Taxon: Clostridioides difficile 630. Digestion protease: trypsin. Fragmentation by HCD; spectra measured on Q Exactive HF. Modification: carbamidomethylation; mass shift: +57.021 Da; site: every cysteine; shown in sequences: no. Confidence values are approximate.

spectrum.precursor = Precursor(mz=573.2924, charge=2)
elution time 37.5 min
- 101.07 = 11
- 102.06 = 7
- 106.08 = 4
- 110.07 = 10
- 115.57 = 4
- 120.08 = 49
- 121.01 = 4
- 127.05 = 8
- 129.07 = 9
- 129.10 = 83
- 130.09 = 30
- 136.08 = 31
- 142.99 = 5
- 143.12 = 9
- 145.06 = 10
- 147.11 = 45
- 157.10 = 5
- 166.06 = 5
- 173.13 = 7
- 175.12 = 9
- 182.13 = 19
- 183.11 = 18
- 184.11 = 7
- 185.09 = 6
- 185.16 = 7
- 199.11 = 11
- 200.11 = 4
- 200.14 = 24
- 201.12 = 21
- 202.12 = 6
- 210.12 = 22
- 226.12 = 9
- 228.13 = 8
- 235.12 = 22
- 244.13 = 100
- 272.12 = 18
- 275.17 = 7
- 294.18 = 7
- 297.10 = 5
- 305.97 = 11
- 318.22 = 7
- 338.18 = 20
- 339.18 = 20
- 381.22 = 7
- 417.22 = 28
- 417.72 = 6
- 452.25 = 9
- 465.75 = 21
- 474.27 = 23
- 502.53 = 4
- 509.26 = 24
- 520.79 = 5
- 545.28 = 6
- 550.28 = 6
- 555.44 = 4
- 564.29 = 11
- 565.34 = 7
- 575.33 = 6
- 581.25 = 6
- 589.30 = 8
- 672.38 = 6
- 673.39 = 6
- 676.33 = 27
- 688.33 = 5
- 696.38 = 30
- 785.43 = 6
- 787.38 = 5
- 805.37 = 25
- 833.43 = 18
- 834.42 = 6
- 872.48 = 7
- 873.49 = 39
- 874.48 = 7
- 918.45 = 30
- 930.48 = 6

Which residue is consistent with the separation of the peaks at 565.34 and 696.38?
Spacing 131.04 -> methionine (M), residue mass 131.04.

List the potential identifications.
GASPHMIASFK
Chance of being right: 99%

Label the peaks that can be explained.
mz,ion
101.07,a2
110.07,immonium H
120.08,immonium F
129.07,b2
129.10,y1-H2O
130.09,y1-NH3
147.11,y1
294.18,y2
381.22,y3
417.22,y7++
452.25,y4
465.75,y8++
509.26,y9++
550.28,int(PHMIA)
564.29,prec-H2O++
565.34,y5
581.25,b6
676.33,b7-H2O
696.38,y6
833.43,y7
930.48,y8

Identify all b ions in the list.
b2 and b6.

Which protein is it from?
NAD(P)-binding protein (CD630_24130, Q182A2), residues 208 to 218.